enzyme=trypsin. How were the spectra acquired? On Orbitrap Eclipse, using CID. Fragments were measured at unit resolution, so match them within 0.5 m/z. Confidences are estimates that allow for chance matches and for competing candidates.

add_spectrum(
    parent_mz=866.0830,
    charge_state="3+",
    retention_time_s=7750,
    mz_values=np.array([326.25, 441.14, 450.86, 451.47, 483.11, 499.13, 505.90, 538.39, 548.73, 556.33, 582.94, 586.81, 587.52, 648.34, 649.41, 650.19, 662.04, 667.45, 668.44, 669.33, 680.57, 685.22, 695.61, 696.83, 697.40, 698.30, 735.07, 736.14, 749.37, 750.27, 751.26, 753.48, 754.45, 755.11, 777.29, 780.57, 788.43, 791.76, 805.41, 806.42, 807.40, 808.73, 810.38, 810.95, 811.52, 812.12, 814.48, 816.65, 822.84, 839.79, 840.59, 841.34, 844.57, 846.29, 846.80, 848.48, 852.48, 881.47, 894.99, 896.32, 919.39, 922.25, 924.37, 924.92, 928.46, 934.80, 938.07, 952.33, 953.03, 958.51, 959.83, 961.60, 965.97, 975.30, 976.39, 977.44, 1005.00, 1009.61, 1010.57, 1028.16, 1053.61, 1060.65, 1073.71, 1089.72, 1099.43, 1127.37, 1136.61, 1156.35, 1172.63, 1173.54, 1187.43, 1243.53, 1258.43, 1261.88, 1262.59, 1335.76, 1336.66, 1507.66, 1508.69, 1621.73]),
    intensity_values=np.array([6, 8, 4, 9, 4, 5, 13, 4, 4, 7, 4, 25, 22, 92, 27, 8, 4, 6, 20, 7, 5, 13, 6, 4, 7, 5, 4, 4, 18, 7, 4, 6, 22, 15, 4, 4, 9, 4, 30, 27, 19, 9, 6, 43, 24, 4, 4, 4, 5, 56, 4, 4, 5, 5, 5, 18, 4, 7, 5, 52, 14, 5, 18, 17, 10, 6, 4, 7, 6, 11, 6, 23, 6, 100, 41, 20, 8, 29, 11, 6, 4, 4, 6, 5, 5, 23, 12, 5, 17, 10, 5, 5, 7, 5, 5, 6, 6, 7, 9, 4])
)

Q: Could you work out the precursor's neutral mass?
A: Result 2595.227 Da; calc: (m/z − 1.00728) × 3.

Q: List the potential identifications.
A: (+304.21)-NYLDAQYYGDIGIGTPPQC(+57.02)F
Chance of being right: 99%

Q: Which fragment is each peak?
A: {"y2": 326.25, "b7^2": 586.81, "y5": 648.34, "y5+i": 649.41, "a3": 667.45, "b8^2": 668.44, "y6": 749.37, "y6+i": 750.27, "b10^2": 754.45, "y7-H2O": 788.43, "y7": 806.42, "b11^2": 810.95, "b12^2": 839.79, "b5": 881.47, "b13^2": 896.32, "y8": 919.39, "b14^2": 924.37, "y9-H2O": 958.51, "b15^2": 975.30, "b6": 1009.61, "b6+i": 1010.57, "b18-H2O^2": 1127.37, "b7": 1172.63, "b7+i": 1173.54, "b8": 1335.76, "b8+i": 1336.66, "b10": 1507.66}

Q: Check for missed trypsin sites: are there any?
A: No site was missed.

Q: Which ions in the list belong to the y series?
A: y2, y5, y6, y7 and y8.

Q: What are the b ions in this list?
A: b5, b6, b7, b8, b10, b11, b12, b13, b14 and b15.